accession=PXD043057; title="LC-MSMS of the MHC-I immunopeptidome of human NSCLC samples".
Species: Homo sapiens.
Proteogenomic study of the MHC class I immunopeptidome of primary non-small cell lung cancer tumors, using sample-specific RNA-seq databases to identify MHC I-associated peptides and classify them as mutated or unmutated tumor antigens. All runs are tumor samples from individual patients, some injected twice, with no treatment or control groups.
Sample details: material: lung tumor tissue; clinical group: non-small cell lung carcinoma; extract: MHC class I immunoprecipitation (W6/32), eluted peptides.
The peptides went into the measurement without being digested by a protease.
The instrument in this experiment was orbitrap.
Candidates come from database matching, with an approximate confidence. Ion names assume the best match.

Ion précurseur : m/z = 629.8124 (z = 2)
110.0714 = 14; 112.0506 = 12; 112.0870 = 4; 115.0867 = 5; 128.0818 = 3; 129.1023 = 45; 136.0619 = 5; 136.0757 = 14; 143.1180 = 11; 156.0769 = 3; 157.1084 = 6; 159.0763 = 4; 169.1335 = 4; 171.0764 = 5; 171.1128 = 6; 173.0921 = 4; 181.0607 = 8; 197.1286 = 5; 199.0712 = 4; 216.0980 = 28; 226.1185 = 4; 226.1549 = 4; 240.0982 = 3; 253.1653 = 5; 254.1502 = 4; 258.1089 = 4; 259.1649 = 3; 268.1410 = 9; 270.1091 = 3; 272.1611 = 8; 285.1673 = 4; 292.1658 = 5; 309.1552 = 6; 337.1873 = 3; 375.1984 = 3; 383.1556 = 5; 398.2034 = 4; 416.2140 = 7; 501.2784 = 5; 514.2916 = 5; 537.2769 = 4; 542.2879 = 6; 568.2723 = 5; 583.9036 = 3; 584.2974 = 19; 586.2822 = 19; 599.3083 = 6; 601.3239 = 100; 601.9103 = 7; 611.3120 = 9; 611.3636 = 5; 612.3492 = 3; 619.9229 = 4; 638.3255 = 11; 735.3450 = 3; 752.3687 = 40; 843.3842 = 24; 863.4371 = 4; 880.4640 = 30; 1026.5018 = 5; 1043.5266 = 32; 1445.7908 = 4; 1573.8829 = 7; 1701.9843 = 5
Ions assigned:
752.37	y6
1043.53	y8
880.46	y7
216.10	b2
136.08	imm. Y
638.33	y5
1026.50	y8-NH3
537.28	y4
112.09	imm. R-NH3
199.07	b2-NH3
863.44	y7-NH3
735.35	y6-NH3
Leading candidate: SQYKNTARQY (near certain)
Molecular formula: C54H83N17O18; Theoretical neutral mass: 1257.6102 Da; Mass error: +0.0 ppm; Explained intensity: 28%; Species: Homo sapiens